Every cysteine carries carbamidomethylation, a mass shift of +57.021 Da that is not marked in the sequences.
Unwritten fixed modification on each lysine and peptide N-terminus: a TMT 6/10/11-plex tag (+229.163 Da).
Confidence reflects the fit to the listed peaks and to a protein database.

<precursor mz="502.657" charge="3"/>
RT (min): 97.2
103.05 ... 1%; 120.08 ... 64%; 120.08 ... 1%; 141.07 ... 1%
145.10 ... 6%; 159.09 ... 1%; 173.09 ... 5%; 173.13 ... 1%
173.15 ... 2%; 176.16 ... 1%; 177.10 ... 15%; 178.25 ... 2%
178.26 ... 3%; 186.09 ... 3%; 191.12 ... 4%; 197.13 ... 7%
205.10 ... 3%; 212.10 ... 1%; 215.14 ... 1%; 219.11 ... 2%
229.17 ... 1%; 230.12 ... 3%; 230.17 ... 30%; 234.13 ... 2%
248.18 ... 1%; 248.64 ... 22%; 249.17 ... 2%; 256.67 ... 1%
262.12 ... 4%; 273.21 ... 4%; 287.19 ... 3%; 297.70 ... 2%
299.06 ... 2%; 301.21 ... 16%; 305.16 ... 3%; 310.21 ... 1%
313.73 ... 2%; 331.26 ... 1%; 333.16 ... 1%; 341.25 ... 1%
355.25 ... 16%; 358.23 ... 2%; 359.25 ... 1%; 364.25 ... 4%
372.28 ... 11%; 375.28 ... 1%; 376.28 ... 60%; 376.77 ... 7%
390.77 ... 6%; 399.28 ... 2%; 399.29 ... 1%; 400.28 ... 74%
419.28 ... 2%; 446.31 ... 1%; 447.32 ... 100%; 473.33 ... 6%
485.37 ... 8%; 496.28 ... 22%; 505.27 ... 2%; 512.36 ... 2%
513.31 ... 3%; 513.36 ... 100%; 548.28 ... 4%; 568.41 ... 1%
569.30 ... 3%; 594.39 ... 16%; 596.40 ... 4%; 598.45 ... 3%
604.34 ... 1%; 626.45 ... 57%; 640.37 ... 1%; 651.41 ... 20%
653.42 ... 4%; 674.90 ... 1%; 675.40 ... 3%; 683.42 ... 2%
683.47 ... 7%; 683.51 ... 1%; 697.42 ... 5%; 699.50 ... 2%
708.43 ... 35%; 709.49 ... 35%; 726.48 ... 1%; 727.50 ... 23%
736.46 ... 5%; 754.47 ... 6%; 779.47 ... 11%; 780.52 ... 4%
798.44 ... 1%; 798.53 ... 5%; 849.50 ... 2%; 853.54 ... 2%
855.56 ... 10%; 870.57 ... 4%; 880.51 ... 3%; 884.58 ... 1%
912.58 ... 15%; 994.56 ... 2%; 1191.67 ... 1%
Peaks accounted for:
- imm. F, 120.08
- TA-CO internal, 145.10
- TA internal, 173.09
- GF-CO internal, 177.10
- AGG internal, 186.09
- FA-CO internal, 191.12
- LT-H2O internal, 197.13
- GF internal, 205.10
- TAG-H2O internal, 212.10
- LT internal, 215.14
- FA internal, 219.11
- TAG internal, 230.12
- whole tag, 230.17
- GGF internal, 262.12
- a1, 273.21
- y3++, 297.70
- b1, 301.21
- AGGF internal, 333.16
- y1-NH3, 359.25
- a2, 372.28
- y1, 376.28
- b2, 400.28
- y2, 447.32
- a3, 485.37
- b3, 513.36
- y3, 594.39
- a4, 598.45
- b4, 626.45
- y4, 651.41
- a5, 699.50
- y5, 708.43
- b5-H2O, 709.49
- b5, 727.50
- y6, 779.47
- b6-H2O, 780.52
- b6, 798.53
- b7, 855.56
- y7, 880.51
- a8, 884.58
- b8, 912.58
Candidates, best first:
1) AVILTAGGFAK - 99%
Mods: only the fixed ones; Chemical formula: C65[13C]8H122N14[15N]2O17; Explained intensity: 80%; Cleavages seen: 10 of 10; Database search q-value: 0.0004; Protein match: Succinate dehydrogenase (Dhaf_0773, B8FWV1); Taxon: Desulfitobacterium hafniense; Neutral mass: 1504.949 Da; Residues the ladder does not order: none

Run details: Species: Desulfitobacterium hafniense DCB-2. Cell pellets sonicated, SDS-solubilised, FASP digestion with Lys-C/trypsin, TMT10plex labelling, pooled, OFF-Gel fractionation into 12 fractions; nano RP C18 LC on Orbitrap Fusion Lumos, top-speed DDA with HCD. The sample: strain: DCB-2; material: cells; extract: OFF-Gel peptide fraction; fraction: 12. The peptides result from digestion with trypsin. Acquired on Orbitrap Fusion Lumos with HCD.